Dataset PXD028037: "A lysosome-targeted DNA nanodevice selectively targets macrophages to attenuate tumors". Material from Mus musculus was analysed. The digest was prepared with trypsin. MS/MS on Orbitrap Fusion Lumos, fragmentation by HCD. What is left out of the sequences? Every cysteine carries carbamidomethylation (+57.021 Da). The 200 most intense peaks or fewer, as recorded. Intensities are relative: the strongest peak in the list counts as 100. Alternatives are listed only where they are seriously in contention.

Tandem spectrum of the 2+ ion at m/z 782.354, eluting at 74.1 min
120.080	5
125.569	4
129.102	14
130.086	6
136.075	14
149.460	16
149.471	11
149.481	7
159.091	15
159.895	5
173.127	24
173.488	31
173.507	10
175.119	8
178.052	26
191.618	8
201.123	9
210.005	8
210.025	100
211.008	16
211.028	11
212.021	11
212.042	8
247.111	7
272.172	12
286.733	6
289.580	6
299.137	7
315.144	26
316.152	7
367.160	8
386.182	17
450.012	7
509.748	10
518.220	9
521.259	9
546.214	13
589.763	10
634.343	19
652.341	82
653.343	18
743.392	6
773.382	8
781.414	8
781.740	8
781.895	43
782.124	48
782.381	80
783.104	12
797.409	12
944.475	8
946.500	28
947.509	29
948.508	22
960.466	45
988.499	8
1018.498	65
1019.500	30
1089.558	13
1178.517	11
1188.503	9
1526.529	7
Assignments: imm(W) = 159.091; y1 = 175.119; y2 = 272.172; b3 = 315.144; internal-PGPD = 367.160; b4 = 386.182; y10 2+ = 509.748; a5 = 518.220; b5 = 546.214; y11 2+ = 589.763; y6 = 652.341; y6 isotope = 653.343; y10 = 1018.498; y10 isotope = 1019.500; y11 = 1178.517
Top hit: AGWACPGPDPGPEPR, 90%
Chemical formula: C68H98N20O21S
Matched intensity: 29%
Bond coverage: 6 of 14
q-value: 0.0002
Taxon: Mus musculus
Stretches of unproven order: A1-W3, P6-D9, P10-E13